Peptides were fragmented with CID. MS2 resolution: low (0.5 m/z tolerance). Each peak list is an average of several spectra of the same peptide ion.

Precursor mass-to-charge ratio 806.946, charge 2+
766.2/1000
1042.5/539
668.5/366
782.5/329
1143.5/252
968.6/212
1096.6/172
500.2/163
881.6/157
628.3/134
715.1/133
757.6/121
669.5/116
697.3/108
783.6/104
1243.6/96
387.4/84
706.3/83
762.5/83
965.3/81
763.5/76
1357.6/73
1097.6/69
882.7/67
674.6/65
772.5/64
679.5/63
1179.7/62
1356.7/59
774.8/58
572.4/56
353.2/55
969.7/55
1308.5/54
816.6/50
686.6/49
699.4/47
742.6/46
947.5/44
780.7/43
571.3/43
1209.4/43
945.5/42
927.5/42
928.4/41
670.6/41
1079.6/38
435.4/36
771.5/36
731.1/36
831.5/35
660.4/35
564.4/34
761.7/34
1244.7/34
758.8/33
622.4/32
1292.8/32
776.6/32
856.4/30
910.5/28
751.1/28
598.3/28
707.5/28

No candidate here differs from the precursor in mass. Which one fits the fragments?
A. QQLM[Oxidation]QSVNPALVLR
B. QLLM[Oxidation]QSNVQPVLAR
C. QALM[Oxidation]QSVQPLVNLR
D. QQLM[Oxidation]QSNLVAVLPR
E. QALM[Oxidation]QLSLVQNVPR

The answer is QQLM[Oxidation]QSVNPALVLR, option A. Ion matches (b and y): 15 for A, 4 for B, 3 for C, 7 for D and 2 for E.

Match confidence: 99%
Interpreted peaks: b9+ 1042.5, y6+ 668.5, y7+ 782.5, y9+ 968.6, y10+ 1096.6, b4-NH3+ 500.2, y8+ 881.6, b5-NH3+ 628.3, y6+ 13C 669.5, y7+ 13C 783.6, y11+ 1243.6, y3+ 387.4, y10+ 13C 1097.6, y8+ 13C 882.7, y12+ 1356.7, b3-NH3+ 353.2, y9+ 13C 969.7, y5+ 571.3, b8+ 945.5, b8-H2O+ 927.5, y10-NH3+ 1079.6, b7+ 831.5, y11+ 13C 1244.7, y11++ 622.4